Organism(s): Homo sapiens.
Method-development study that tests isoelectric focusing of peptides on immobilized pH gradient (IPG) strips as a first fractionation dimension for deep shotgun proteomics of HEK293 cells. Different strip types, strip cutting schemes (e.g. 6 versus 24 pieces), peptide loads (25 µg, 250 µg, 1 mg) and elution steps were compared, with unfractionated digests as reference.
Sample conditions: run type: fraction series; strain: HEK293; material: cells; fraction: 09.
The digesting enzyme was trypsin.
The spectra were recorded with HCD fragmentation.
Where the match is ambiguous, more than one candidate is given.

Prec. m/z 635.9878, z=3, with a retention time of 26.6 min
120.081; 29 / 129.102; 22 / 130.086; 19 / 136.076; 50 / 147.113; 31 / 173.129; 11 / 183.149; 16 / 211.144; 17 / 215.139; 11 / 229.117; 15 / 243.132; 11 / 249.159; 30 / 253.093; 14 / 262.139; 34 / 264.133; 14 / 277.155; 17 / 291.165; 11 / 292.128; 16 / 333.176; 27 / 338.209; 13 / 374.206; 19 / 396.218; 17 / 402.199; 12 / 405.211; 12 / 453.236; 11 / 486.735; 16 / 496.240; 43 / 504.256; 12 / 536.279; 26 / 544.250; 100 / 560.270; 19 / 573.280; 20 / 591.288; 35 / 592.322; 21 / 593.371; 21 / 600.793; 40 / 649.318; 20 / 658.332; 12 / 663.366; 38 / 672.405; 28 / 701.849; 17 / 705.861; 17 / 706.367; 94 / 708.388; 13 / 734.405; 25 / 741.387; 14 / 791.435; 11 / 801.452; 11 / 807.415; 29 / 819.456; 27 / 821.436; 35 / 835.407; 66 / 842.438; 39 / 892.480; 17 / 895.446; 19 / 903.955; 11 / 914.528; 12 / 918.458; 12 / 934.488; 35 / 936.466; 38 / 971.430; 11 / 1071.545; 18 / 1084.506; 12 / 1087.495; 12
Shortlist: {"[+42.0106]-GQYISPFHDIPIYADK": 0.90}
Mods: acetylation on the N-terminus; Theoretical neutral mass: 1904.9309 Da; Intensity explained: 67%; Bonds covered: 12 of 15; Protein's organism: Homo sapiens; Neutral mass: 1904.942 Da; Order not fixed by the main ion series: Q2-I4, P6-F7
Assigned peaks:
120.081; 29 immonium F / 129.102; 22 y1-H2O+ / 130.086; 19 y1-NH3+ / 136.076; 50 immonium Y / 147.113; 31 y1+ / 173.129; 11 ? / 183.149; 16 int(IP-CO) / 211.144; 17 int(IP) / 215.139; 11 ? / 229.117; 15 int(DI) / 243.132; 11 ? / 249.159; 30 int(YI-CO) / 253.093; 14 int(HD) / 262.139; 34 y2+ / 264.133; 14 int(QY-CO) / 277.155; 17 int(YI) / 291.165; 11 ? / 292.128; 16 int(QY) / 333.176; 27 y3+ / 338.209; 13 ? / 374.206; 19 int(PIY) / 396.218; 17 ? / 402.199; 12 ? / 405.211; 12 int(QYI) / 453.236; 11 ? / 486.735; 16 b8++ / 496.240; 43 y4+ / 504.256; 12 ? / 536.279; 26 y9++ / 544.250; 100 b9++ / 560.270; 19 int(PIYAD) / 573.280; 20 ? / 591.288; 35 b5+ / 592.322; 21 ? / 593.371; 21 ? / 600.793; 40 b10++ / 649.318; 20 b11++ / 658.332; 12 y11++ / 663.366; 38 ? / 672.405; 28 ? / 701.849; 17 y12++ / 705.861; 17 b12++ / 706.367; 94 y6+ / 708.388; 13 ? / 734.405; 25 ? / 741.387; 14 ? / 791.435; 11 ? / 801.452; 11 y7-H2O+ / 807.415; 29 ? / 819.456; 27 y7+ / 821.436; 35 ? / 835.407; 66 b7+ / 842.438; 39 ? / 892.480; 17 ? / 895.446; 19 y15-NH3++ / 903.955; 11 y15++ / 914.528; 12 ? / 918.458; 12 ? / 934.488; 35 y8+ / 936.466; 38 ? / 971.430; 11 ? / 1071.545; 18 y9+ / 1084.506; 12 ? / 1087.495; 12 b9+